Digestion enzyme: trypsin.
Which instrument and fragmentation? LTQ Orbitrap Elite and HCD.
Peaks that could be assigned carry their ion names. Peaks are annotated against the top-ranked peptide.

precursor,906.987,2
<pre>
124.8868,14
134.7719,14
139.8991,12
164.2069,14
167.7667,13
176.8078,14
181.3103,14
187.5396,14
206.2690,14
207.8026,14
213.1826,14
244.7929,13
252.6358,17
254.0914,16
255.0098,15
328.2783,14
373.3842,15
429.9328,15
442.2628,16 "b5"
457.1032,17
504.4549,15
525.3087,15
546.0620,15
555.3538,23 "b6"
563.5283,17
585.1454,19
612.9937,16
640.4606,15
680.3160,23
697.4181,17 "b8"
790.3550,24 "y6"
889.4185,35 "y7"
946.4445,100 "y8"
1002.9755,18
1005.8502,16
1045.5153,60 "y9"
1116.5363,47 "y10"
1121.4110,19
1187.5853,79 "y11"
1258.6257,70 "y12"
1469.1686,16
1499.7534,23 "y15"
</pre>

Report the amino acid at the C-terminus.
R (arginine).

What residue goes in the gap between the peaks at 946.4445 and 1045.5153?
Subtraction gives 99.0708, which matches the residue mass of valine (V) (99.0684).

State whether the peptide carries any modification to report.
No, there is none to report.

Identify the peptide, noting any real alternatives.
VTLGALAAAVGVGYYMTR
Match confidence: very high

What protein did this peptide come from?
Uncharacterized protein C1393.12 (SPCC1393.12, O94724), residues 5 to 22.